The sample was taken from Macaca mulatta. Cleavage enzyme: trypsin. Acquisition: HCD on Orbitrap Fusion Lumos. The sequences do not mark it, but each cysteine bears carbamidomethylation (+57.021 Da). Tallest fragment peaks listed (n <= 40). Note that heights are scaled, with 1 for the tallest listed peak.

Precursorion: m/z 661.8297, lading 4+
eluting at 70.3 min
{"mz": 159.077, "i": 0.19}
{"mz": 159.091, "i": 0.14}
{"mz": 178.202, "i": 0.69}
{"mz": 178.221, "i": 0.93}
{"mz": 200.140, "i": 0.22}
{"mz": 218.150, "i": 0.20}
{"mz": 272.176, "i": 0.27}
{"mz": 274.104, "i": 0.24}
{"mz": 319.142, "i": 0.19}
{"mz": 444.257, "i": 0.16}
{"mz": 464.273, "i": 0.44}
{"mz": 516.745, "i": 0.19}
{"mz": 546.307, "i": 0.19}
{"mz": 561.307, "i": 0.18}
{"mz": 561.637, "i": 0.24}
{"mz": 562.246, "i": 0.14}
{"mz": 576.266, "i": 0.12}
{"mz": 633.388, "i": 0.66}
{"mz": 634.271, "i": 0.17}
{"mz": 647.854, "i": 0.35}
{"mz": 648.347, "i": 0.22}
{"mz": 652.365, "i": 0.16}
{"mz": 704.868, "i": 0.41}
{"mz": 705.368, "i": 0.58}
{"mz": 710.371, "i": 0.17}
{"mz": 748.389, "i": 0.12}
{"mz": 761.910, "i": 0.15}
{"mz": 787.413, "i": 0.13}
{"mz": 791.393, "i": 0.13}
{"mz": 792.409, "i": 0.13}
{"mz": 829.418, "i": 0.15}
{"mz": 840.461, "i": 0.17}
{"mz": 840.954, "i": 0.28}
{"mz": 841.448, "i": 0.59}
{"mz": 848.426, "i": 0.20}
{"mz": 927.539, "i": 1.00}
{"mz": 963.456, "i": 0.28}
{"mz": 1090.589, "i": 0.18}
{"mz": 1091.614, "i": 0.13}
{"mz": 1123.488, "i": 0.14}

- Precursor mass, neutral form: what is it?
  The value is 2643.290 Da, the product of (m/z − 1.00728) and 4.

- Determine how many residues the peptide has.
  The peptide has 23 residues.

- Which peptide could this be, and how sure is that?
  * TGDEIRYQCINGFYPATRGNIAK (confidence 0.99)

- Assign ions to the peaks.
  218.150 = y2, 927.539 = y9, 464.273 = y9(2+), 1090.589 = y10, 647.854 = y12(2+), 704.868 = y13(2+), 710.371 = y18(3+), 829.418 = y21(3+), 848.426 = y22(3+), 159.077 = b2, 274.104 = b3, 963.456 = b8, 1123.488 = b9, 562.246 = b9(2+), 200.140 = y2-H2O, 319.142 = internal-NGF, 705.368 = y13(2+) 13C